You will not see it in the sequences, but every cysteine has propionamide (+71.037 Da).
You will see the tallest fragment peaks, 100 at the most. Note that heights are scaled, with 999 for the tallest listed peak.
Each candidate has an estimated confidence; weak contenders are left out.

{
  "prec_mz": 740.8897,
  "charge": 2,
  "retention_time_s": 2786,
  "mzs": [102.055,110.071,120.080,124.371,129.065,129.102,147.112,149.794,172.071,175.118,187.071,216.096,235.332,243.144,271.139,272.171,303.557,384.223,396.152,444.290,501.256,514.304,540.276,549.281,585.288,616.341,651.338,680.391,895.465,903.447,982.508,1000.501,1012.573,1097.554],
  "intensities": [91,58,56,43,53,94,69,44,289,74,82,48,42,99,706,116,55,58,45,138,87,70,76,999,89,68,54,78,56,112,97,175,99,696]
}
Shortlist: {"GNVLPPGTEGDVGIR": "firm"}
Explained intensity: 73%; Backbone bonds with an ion: 8 of 14; Precursor neutral mass: 1479.765 Da; Residues the ladder does not order: G1-N2, G7-E9, G10-D11, V12-I14
Explained peaks: 175.118 is y1, 444.290 is y4, 616.341 is y6, 903.447 is y9, 1000.501 is y10, 1097.554 is y11, 549.281 is y11(2+), 172.071 is b2, 271.139 is b3, 384.223 is b4, 540.276 is y11-18(2+), 243.144 is a3, 187.071 is internal-EG, 102.055 is imm. E

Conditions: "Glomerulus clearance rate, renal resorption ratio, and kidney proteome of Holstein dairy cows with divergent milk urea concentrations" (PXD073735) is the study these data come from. The sample originates from Bos taurus. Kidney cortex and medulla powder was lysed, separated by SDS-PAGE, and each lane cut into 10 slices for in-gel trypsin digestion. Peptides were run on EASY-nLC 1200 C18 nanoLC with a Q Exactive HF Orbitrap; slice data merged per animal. Sample details: strain: German Holstein; material: kidney cortex and medulla; medium: total mixed ration, 15% crude protein. Enzymatic digestion was performed using trypsin. Run on Q Exactive HF.